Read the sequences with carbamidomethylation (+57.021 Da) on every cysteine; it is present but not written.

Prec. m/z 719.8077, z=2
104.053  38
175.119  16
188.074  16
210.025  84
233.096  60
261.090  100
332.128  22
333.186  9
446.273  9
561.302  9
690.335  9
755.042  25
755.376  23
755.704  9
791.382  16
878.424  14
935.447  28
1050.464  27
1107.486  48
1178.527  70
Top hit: MEAGN[+0.9840]GSTEDLTGR
Estimated confidence: high
Modified residues: deamidation on N5; Elemental formula: C55H91N17O26S; Theoretical neutral mass: 1437.6042 Da; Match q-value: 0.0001; Taxon: Pseudomonas putida
Peak identities: 175.119 [y1], 333.186 [y3], 446.273 [y4], 561.302 [y5], 690.335 [y6], 791.382 [y7], 878.424 [y8], 935.447 [y9], 1050.464 [y10], 1107.486 [y11], 1178.527 [y12], 261.090 [b2], 332.128 [b3], 233.096 [a2], 104.053 [immonium M]

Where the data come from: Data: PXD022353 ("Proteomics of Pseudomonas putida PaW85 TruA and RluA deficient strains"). The origin of the sample is Pseudomonas putida KT2440. Sample conditions: strain: PaW85 (KT2440 isogenic); material: whole cells; genotype: wild type; medium: M9 glucose + casamino acids; time: mid-log phase. Digestion enzyme: trypsin. The spectra were recorded on LTQ Orbitrap XL.